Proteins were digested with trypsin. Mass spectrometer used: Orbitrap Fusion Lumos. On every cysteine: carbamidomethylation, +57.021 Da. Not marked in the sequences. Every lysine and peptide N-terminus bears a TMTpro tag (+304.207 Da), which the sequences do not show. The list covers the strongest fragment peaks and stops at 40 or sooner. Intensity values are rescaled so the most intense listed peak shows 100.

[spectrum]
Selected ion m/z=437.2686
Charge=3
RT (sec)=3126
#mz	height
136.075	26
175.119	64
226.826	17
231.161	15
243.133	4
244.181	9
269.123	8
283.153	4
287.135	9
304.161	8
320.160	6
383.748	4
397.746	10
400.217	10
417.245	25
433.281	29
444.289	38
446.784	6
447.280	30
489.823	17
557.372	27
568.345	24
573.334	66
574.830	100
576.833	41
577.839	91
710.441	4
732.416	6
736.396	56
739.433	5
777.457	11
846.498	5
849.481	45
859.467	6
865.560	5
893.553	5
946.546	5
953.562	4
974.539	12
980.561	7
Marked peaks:
175.119: y1 +R
304.161: y2 +E
417.245: y3 +L
573.334: y5 +GV
736.396: y6 +Y
849.481: y7 +I
231.161: b1^2 +R
397.746: b4^2 +IYG
893.553: b5 +V
447.280: b5^2
568.345: b7^2 +LE
287.135: y2-NH3
400.217: y3-NH3
557.372: b2-NH3
777.457: b4-NH3
865.560: a5
243.133: int LE
320.160: int YGV
136.075: Imm-Y
Candidates:
1. RIYGVLER, almost certain, 99%
Calculated monoisotopic mass: 1308.7839 Da | Mass error: +0.1 ppm | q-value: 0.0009 | Residues the ladder does not order: none